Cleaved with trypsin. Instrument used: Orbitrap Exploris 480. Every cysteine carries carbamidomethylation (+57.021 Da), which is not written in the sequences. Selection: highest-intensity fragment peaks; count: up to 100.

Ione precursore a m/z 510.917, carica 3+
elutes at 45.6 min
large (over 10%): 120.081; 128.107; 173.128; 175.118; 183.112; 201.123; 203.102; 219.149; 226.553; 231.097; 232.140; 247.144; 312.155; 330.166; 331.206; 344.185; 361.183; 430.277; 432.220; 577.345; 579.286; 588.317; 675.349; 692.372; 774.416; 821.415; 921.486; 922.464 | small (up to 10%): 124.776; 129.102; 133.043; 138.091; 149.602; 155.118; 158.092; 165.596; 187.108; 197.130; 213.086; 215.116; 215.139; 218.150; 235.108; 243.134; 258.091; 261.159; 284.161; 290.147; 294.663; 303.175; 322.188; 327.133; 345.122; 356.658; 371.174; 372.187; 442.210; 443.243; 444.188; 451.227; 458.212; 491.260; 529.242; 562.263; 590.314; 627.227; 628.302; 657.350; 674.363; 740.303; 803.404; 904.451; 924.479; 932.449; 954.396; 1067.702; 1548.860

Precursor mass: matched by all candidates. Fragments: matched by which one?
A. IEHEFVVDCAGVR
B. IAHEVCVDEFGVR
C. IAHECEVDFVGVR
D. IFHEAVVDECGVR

Candidate C.

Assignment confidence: 98%
Assignments:
120.081  immonium F
133.043  immonium C(cam)
158.092  y1-NH3
175.118  y1
322.188  b3
331.206  y3
430.277  y4
451.227  b4
577.345  y5
674.363  y6-H2O
675.349  y6-NH3
692.372  y6
740.303  b6
774.416  y7-NH3
954.396  b8
Probably co-isolated: VTELFAEGR (2+, m/z 511.27): b2 201.123, y2 232.140, b3 330.166, y3 361.183, y4 432.220, y5 579.286, b5 590.314, y7 821.415, y8 922.464